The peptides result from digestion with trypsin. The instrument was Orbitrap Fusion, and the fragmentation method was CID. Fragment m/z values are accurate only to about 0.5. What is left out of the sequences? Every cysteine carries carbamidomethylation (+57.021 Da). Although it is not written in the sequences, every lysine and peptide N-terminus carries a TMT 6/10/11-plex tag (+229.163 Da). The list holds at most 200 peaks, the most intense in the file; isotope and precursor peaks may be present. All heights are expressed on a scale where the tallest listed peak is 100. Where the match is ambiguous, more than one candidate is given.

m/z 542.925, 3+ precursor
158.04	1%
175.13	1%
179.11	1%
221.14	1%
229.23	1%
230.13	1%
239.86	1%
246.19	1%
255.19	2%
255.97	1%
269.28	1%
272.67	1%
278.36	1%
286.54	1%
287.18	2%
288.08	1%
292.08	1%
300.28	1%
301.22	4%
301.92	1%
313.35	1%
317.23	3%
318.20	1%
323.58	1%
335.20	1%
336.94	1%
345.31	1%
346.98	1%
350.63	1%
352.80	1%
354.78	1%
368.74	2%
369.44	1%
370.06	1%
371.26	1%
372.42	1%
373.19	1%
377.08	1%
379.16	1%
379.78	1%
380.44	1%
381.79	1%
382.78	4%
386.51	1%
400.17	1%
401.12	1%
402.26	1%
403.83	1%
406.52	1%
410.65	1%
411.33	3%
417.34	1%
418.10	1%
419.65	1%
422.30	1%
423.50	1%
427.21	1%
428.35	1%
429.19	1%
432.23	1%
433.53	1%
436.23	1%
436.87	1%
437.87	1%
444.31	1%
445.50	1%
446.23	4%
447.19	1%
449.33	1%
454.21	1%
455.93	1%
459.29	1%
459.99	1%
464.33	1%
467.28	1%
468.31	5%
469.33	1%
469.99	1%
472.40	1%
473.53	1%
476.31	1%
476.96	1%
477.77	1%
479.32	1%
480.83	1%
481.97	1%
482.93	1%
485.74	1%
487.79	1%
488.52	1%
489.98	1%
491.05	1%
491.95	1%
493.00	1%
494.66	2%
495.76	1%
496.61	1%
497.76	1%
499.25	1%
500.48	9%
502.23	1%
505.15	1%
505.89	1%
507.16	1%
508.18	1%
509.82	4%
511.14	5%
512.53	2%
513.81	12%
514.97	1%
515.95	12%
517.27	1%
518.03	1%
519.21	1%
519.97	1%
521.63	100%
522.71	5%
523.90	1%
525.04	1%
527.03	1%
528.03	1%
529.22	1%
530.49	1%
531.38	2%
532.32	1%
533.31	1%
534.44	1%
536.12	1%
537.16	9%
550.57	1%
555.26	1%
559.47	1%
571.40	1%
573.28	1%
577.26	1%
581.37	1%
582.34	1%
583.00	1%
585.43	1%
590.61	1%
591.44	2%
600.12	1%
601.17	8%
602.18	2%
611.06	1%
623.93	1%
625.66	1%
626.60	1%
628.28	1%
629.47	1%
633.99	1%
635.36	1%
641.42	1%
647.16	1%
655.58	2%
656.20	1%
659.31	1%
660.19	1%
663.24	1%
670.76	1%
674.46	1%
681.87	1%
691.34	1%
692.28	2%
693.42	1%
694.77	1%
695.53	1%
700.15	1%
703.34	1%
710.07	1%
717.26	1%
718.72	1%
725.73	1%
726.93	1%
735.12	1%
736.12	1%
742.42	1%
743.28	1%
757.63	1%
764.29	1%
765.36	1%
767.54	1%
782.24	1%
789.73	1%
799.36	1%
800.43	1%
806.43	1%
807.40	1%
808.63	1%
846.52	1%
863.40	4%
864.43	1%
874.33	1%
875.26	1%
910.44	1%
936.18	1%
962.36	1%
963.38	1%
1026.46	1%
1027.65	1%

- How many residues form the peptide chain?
  Its length is 12 residues.

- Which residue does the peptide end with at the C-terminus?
  That is arginine (R).

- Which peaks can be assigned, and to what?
  513.81: y9^2+; 537.16: precursor-H2O^3+; 601.17: b3; 468.31: b6^2+; 863.40: y8; 301.22: b3^2+; 411.33: b5^2+; 317.23: y3; 591.44: b8^2+; 602.18: b3 iso1; 864.43: y8 iso1

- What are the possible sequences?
  M[+15.9949]SHYGNM[+15.9949]VEAAR
Probability: 99%